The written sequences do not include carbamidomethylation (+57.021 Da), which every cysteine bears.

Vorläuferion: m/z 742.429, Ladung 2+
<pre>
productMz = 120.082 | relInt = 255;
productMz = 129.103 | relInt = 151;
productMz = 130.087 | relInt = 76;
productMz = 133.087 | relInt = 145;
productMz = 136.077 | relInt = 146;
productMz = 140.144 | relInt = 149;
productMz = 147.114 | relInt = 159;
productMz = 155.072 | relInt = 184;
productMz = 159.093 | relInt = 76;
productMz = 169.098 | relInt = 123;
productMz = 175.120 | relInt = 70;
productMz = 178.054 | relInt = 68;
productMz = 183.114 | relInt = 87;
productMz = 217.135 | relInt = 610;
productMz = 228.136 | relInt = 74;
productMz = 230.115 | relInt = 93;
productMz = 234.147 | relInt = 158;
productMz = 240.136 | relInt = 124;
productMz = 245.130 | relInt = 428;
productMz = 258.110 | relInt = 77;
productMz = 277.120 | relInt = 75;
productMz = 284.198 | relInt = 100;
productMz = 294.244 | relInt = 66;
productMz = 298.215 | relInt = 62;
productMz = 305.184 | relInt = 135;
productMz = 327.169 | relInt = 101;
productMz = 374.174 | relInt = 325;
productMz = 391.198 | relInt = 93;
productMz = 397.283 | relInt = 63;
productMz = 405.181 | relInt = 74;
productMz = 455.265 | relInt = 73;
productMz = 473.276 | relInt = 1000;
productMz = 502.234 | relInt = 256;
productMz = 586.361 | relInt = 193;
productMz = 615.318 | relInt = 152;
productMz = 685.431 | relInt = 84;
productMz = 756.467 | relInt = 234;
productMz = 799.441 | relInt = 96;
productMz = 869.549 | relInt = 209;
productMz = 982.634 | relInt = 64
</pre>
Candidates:
1) PFEQLLAVLPAASK - 0.99
Calculated mass: 1482.8446 Da; Bond coverage: 11 of 13; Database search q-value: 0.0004; Protein match: 5'-3' exoribonuclease 1 (XRN1, Q8IZH2); Protein positions: 510-523
Fragment matches: 147.114 is y1 | 234.147 is y2 | 305.184 is y3 | 473.276 is y5 | 586.361 is y6 | 685.431 is y7 | 756.467 is y8 | 869.549 is y9 | 982.634 is y10 | 245.130 is b2 | 374.174 is b3 | 502.234 is b4 | 615.318 is b5 | 799.441 is b7 | 129.103 is y1-H2O | 130.087 is y1-NH3 | 455.265 is y5-H2O | 217.135 is a2 | 169.098 is internal PA | 230.115 is internal AAS | 240.136 is internal PAA | 258.110 is internal EQ | 277.120 is internal FE | 284.198 is internal LAV | 298.215 is internal LLA | 327.169 is internal PAAS | 397.283 is internal LLAV | 405.181 is internal FEQ | 120.082 is immonium F

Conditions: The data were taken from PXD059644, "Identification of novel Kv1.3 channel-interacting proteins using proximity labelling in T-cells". Sample organism: Homo sapiens. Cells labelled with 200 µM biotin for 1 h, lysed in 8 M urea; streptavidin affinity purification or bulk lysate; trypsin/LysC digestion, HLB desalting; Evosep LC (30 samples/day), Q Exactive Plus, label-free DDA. The proteins underwent trypsin digestion. Note that fragments of known charge are reported as if singly charged.